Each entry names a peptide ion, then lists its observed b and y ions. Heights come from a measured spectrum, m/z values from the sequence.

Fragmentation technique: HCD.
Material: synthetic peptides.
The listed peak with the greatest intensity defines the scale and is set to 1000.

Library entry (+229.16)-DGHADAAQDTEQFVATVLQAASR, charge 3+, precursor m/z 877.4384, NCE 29
175.119|50(y1) 262.151|70(y2) 270.142|20(b3 2+)
305.661|10(b4 2+) 333.188|60(y3) 345.197|40(b1)
363.174|190(b5 2+) 398.693|310(b6 2+) 402.219|20(b2)
404.225|150(y4) 434.212|190(b7 2+) 498.241|220(b8 2+)
532.284|180(y5) 539.278|100(b3) 555.754|430(b9 2+)
606.278|240(b10 2+) 610.315|100(b4) 645.368|410(y6)
670.799|410(b11 2+) 725.342|190(b5) 734.829|960(b12 2+)
744.436|220(y7) 796.379|180(b6) 808.363|490(b13 2+)
845.484|500(y8) 857.897|170(b14 2+) 867.416|280(b7)
893.416|50(b15 2+) 916.521|1000(y9) 943.940|20(b16 2+)
995.474|170(b8) 1015.589|680(y10) 1110.501|160(b9)
1162.658|430(y11) 1211.549|50(b10) 1290.716|250(y12)
1340.592|140(b11) 1419.759|90(y13) 1468.650|60(b12)
1520.807|50(y14) 1615.719|30(b13) 1635.834|60(y15)
1763.892|10(y16)

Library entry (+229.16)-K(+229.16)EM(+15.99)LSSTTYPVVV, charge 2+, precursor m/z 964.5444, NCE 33
217.155|220(y2) 316.223|20(y3) 413.276|360(y4)
575.831|80(b6 2+) 576.339|100(y5) 587.428|60(b1)
626.355|290(b7 2+) 676.878|940(b8 2+) 677.387|350(y6)
716.471|50(b2) 758.410|1000(b9 2+) 806.936|180(b10 2+)
856.471|350(b11 2+) 863.506|10(b3) 906.005|70(b12 2+)
976.590|20(b4) 1063.622|30(b5) 1150.654|20(b6)
1251.702|40(b7) 1352.750|90(b8) 1515.813|110(b9)

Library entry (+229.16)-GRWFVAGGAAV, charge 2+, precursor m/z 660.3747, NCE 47
118.086|877(y1) 159.095|351(imm. W) 189.123|807(y2)
287.192|263(b1) 438.258|368(b5 2+) 443.293|597(b2)
445.241|35(y6) 473.777|316(b6 2+) 502.287|772(b7 2+)
530.798|1000(b8 2+) 544.309|35(y7) 566.317|105(b9 2+)
629.372|105(b3) 691.377|70(y8) 776.440|228(b4)
875.509|175(b5) 877.457|35(y9) 1003.568|105(b7)
1060.589|281(b8)

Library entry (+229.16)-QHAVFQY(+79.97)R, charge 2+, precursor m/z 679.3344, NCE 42
175.119|1000(y1) 333.200|140(b4 2+) 358.229|760(b1)
406.734|40(b5 2+) 418.149|100(y2) 495.288|400(b2)
546.207|70(y3) 566.325|530(b3) 665.393|300(b4)
693.276|160(y4) 792.344|180(y5) 812.462|50(b5)
863.381|220(y6) 1000.440|150(y7)